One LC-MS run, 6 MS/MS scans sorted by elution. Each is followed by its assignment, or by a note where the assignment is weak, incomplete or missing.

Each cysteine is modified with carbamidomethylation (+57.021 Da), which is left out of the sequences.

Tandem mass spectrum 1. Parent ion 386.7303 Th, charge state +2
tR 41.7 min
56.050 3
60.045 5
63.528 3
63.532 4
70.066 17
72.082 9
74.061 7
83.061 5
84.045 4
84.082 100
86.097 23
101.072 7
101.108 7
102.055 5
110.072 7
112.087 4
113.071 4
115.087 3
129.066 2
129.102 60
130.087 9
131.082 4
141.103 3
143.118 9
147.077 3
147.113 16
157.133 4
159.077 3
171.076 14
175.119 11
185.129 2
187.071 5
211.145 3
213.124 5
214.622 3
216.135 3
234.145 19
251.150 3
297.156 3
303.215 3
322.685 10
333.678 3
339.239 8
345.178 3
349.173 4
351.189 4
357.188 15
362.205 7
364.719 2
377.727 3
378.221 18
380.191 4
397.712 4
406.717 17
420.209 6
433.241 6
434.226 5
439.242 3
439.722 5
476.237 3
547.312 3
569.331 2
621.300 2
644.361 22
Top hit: unassigned
Precursor neutral mass: 771.446 Da

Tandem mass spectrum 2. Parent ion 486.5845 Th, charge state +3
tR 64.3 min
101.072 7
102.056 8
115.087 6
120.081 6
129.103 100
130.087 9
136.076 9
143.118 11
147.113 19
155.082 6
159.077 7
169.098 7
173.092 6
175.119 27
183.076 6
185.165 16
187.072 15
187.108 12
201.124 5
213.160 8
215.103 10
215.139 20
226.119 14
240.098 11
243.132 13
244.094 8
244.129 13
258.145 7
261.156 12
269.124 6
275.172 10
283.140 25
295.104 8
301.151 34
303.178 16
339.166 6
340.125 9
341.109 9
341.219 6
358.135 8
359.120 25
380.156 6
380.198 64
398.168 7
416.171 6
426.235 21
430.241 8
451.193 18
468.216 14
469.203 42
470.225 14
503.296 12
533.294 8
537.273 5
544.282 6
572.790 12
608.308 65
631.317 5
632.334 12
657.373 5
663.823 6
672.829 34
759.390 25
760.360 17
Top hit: no confident match
Precursor neutral mass: 1456.732 Da

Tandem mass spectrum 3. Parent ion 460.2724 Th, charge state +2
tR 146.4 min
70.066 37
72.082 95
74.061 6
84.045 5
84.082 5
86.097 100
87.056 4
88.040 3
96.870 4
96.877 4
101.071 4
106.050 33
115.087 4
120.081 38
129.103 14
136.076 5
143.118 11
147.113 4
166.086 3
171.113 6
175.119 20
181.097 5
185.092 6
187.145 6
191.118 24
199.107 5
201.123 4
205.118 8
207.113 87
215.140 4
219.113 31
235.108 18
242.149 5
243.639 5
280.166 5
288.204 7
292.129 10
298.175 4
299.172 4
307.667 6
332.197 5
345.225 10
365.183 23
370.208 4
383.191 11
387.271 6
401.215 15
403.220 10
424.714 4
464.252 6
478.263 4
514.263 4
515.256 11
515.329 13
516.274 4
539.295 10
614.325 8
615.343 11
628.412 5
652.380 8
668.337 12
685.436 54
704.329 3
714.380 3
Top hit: AYAVVQLR
Est. probability: 25%
Runners-up: QLYGLGIR (15%)
Precursor neutral mass: 918.530 Da
Assignments (best match):
- 72.082: Imm-V
- 84.045: Imm-Q-NH3
- 86.097: Imm-L/I
- 101.071: Imm-Q
- 136.076: Imm-Y
- 143.118: internal-AV-CO
- 171.113: internal-AV
- 175.119: y1
- 207.113: a2
- 235.108: b2
- 242.149: internal-QL
- 288.204: y2
- 515.329: y4
- 614.325: b6-H2O
- 685.436: y6

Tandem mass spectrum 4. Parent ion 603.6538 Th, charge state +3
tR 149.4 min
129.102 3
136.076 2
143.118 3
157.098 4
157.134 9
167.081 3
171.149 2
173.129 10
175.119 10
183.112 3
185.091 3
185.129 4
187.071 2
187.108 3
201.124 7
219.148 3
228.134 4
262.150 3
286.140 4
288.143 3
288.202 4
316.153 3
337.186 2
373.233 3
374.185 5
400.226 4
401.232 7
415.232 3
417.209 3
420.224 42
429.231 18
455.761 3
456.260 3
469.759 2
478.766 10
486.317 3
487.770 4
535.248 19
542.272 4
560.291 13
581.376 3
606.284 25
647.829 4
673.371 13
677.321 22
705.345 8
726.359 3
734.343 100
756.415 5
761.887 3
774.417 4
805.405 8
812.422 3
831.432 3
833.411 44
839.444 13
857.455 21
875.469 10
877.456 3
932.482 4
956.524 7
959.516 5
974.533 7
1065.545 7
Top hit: not identified
Precursor neutral mass: 1807.940 Da

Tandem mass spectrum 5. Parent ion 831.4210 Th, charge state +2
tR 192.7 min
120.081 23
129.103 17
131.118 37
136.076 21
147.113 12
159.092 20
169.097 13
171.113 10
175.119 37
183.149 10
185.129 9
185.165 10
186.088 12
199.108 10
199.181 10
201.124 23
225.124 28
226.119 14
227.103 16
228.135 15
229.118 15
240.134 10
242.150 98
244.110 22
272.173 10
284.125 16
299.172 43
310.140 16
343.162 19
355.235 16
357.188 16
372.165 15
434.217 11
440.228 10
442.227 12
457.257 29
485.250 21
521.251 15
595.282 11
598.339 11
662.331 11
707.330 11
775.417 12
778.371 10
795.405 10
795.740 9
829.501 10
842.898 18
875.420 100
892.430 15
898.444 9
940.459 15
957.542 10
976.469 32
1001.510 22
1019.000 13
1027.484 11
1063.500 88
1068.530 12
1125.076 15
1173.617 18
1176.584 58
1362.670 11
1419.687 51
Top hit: no confident match
Precursor neutral mass: 1660.827 Da

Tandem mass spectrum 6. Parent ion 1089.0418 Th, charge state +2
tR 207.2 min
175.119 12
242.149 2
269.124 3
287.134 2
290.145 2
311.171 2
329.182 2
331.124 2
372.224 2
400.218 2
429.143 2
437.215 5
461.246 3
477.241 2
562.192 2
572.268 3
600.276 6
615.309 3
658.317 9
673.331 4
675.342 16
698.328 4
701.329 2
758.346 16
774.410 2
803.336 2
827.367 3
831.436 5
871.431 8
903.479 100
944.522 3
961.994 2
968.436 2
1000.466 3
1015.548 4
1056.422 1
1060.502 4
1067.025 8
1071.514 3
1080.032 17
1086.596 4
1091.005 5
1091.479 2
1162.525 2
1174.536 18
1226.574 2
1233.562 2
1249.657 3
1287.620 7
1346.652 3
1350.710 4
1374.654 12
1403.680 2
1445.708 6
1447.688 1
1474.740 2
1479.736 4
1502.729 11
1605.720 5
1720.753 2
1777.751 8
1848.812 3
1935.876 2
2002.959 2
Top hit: unidentified
Precursor neutral mass: 2176.069 Da

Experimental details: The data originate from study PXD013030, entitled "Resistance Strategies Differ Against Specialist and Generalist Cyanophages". Experimental condition: organism: Synechococcus; treatment: cyanophage infection. Cleaved with trypsin. Instrument = Q Exactive; fragmentation = HCD.